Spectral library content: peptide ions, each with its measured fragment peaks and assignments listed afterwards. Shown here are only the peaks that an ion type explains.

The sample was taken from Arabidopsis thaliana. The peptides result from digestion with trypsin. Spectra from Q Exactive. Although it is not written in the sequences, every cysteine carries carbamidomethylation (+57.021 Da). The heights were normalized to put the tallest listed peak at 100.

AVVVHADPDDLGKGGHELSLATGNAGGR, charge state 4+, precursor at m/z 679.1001
360.204|10 [y4]
474.237|16 [y5]
478.319|7 [a5]
506.318|13 [b5]
514.245|6 [y6-NH3]
523.598|15 [b16+++]
531.265|49 [y6]
566.619|42 [b17+++]
577.351|9 [b6]
595.301|6 [b12++]
604.316|23 [b18+++]
615.290|7 [y7-NH3]
632.314|97 [y7]
661.340|10 [y14-H2O++]
670.336|7 [y14++]
685.336|12 [y8-H2O]
692.377|30 [b7]
703.352|100 [y8]
776.381|16 [b16-NH3++]
782.389|28 [y24+++]
784.900|32 [b16++]
791.411|17 [y17++]
816.436|37 [y9]
849.419|44 [b17++]
885.463|12 [y10-H2O]
903.468|81 [y10]
905.966|18 [b18++]
940.472|16 [b19-H2O++]
949.479|19 [b19++]
1002.499|6 [y21-H2O++]
1011.510|24 [y21++]
1016.553|19 [y11]
1019.482|43 [b10]
1104.540|14 [y23++]
1132.565|8 [b11]
1145.596|8 [y12]
1189.579|9 [b12]
Estimated probability: 0.99

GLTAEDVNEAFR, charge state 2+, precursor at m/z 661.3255
325.185|9 [b4-H2O]
522.269|7 [y4]
619.280|3 [y5-NH3]
636.312|32 [y5]
652.316|4 [precursor-H2O++]
735.381|35 [y6]
850.408|70 [y7]
961.439|10 [y8-H2O]
979.451|100 [y8]
1050.488|73 [y9]
1151.534|47 [y10]
Estimated probability: 0.99